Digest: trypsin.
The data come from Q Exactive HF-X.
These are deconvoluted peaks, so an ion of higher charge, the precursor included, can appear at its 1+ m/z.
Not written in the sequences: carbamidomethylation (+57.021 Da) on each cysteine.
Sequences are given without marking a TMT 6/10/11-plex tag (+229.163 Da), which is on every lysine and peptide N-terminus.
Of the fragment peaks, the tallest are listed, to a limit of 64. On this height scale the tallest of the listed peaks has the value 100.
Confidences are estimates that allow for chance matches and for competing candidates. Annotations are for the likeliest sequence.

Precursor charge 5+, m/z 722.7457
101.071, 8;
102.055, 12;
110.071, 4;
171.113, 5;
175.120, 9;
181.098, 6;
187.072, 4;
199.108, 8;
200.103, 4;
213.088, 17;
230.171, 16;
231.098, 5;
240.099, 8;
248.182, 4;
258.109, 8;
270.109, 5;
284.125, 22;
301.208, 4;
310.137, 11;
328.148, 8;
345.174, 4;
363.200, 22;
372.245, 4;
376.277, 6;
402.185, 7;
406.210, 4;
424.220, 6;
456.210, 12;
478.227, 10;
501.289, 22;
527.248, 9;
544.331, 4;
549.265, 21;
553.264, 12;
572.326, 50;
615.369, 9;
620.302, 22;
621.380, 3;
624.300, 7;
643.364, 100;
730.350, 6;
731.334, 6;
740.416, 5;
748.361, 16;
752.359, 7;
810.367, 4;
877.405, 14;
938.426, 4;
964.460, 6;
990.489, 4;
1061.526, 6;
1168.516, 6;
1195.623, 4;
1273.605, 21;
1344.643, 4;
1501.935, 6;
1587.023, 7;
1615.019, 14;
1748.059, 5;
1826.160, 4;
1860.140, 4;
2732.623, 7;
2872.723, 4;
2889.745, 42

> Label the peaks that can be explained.
175.120,y1
363.200,y3
478.227,y4
549.265,y5
620.302,y6
748.361,y7
877.405,y8
990.489,y9
1061.526,y10
1273.605,y12
1344.643,y13
301.208,b1
372.245,b2
501.289,b3
572.326,b4
643.364,b5
740.416,b6
1195.623,b10
730.350,y7-18
731.334,y7-17
544.331,a4
615.369,a5
171.113,internal-PT-28
181.098,internal-PT-18
187.072,internal-GE
199.108,internal-PT
200.103,internal-AQ
213.088,internal-PD
231.098,internal-ET
240.099,internal-QE-18
258.109,internal-QE
284.125,internal-APD
310.137,internal-TEP-18
328.148,internal-TEP
424.220,internal-PPTQ
456.210,internal-PTQE
527.248,internal-PTQEA
553.264,internal-PPTQE
624.300,internal-PPTQEA
101.071,Imm-Q
102.055,Imm-E
230.171,cleaved tag

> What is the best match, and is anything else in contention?
AAEAAPPTQEAQGETEPTEQAPDALEQAADTSR
Match confidence: near certain

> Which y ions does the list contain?
y1, y3, y4, y5, y6, y7, y8, y9, y10, y12 and y13.

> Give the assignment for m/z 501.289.
The peak at m/z 501.289 belongs to b3, i.e. the first 3 residues (AAE), charge 1+.

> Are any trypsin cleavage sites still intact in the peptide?
The peptide contains none.